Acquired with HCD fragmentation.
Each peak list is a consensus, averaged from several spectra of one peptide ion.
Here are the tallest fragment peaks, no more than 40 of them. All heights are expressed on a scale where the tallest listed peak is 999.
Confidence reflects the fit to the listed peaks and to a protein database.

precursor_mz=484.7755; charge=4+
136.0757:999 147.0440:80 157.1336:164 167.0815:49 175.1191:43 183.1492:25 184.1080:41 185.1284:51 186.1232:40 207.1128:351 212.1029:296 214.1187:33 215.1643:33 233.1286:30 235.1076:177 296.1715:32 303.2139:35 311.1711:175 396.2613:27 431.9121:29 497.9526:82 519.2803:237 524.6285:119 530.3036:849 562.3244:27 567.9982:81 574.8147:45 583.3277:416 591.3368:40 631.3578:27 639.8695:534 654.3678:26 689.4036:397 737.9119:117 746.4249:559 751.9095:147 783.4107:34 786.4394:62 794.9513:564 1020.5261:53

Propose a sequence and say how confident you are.
#1 YALPNVIKGFIERYPR - very high

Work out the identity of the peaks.
175.1191 y1, 591.3368 y4, 296.1715 y4++, 519.2803 y8++, 583.3277 y9++, 639.8695 y10++, 689.4036 y11++, 746.4249 y12++, 497.9526 y12+++, 794.9513 y13++, 530.3036 y13+++, 567.9982 y14+++, 235.1076 b2, 1020.5261 y8-NH3, 574.8147 y9-NH3++, 631.3578 y10-NH3++, 737.9119 y12-NH3++, 786.4394 y13-NH3++, 207.1128 a2, 157.1336 int AL-CO, 184.1080 int PN-CO, 185.1284 int AL, 186.1232 int KG, 212.1029 int PN, 214.1187 int NV, 311.1711 int PNV, 136.0757 Y immonium

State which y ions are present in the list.
y1, y4, y8, y9, y10, y11, y12, y13 and y14.

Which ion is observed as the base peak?
The peak at m/z 136.0757 is Y immonium: the immonium ion of tyrosine.

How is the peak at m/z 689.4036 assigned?
The m/z 689.4036 peak is y11++, meaning the last 11 residues (VIKGFIERYPR), charge 2+.

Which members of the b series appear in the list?
b2.